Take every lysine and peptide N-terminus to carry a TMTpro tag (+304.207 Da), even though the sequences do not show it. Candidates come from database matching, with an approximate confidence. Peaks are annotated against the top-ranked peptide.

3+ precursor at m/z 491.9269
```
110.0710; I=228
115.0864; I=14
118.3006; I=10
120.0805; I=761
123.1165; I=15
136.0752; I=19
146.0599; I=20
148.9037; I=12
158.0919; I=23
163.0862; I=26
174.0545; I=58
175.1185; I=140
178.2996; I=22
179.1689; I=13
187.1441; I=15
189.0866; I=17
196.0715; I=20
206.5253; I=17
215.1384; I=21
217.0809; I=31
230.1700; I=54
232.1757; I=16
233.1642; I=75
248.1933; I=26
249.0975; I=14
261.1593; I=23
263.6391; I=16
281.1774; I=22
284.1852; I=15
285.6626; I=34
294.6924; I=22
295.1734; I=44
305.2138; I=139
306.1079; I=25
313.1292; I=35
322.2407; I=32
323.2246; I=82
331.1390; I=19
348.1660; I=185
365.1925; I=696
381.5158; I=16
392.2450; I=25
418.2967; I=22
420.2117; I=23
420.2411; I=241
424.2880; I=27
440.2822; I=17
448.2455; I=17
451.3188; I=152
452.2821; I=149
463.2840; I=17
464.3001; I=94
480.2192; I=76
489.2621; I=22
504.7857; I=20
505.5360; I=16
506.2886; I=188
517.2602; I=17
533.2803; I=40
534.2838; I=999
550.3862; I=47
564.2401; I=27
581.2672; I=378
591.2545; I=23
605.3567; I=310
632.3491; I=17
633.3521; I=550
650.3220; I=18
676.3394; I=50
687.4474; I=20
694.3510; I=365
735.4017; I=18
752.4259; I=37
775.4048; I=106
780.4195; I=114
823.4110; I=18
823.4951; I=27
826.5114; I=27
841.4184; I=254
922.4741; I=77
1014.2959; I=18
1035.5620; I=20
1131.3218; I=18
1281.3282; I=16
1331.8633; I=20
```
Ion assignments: 175.12 is y1; 365.19 is y2; 480.22 is y3; 581.27 is y4; 694.35 is y5; 841.42 is y6; 420.24 is b1; 534.28 is b2; 633.35 is b3; 780.42 is b4; 158.09 is y1-NH3; 348.17 is y2-NH3; 564.24 is y4-NH3; 676.34 is y5-H2O; 823.41 is y6-H2O; 922.47 is y7-H2O; 517.26 is b2-NH3; 392.25 is a1; 506.29 is a2; 605.36 is a3; 752.43 is a4; 187.14 is int LT-CO; 189.09 is int TD-CO; 215.14 is int LT; 217.08 is int TD; 233.16 is int FL-CO; 261.16 is int FL; 306.11 is int DW(+3.99); 120.08 is immonium F; 305.21 is cleaved tag
Proposed sequence: DNVFLTDW(+3.99)R (good, 90%)
Modifications: oxidation to kynurenine on W8 | Calculated mass: 1472.7584 Da | Protein match: Low-density lipoprotein receptor-related protein 2 (Lrp2, A2ARV4) | Position in protein: 923-931 | Observed mass: 1472.759 Da

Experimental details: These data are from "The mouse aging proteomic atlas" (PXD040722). The sample analysed here came from Mus musculus. Recorded for this sample: strain: C57BL/6J; genotype: wild type; mixed in run: ages 6, 15, 24 and 30 months. Digestion was done with trypsin. Note that the instrument was Orbitrap Fusion Lumos.